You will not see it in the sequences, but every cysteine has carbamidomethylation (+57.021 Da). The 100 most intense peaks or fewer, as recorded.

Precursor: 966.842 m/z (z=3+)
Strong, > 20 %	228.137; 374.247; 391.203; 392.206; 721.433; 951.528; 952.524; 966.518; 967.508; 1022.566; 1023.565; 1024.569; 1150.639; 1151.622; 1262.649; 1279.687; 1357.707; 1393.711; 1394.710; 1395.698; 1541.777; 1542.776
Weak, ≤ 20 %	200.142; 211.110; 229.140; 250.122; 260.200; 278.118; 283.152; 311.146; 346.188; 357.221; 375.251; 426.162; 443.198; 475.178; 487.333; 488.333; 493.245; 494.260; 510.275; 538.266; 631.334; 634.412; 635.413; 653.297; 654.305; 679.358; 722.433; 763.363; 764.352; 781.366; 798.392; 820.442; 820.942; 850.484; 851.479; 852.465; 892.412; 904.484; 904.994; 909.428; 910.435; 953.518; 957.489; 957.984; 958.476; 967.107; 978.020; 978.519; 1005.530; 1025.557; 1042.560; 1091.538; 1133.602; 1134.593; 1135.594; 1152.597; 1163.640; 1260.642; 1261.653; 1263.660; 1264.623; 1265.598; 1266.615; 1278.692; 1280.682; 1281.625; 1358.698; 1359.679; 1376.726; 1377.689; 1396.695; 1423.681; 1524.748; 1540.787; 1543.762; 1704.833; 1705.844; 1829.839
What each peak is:
1260.642: y10
1357.707: y11 +P
679.358: y11²⁺
820.442: y14²⁺ +PGK
904.484: y16²⁺ +PA
978.020: y17²⁺ +F
475.178: b4
1091.538: b9
1541.777: b14
1524.748: b14-NH3
820.942: y14²⁺ iso1
978.519: y17²⁺ iso1
1358.698: y11 iso1
1542.776: b14 iso1
Likeliest peptide: DTEEVELKFPAPGKPGNYQYTVFLR, probability 90%
Mods: none | Calculated mass: 2897.4600 Da | Share of listed intensity explained: 12% | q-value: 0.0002 | Protein's organism: Homo sapiens

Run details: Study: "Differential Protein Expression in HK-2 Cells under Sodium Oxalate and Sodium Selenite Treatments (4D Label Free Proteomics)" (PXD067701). Organism: Homo sapiens. Experimental condition: strain: HK-2; material: cells. Cleaved with trypsin. Instrument: Q Exactive, HCD.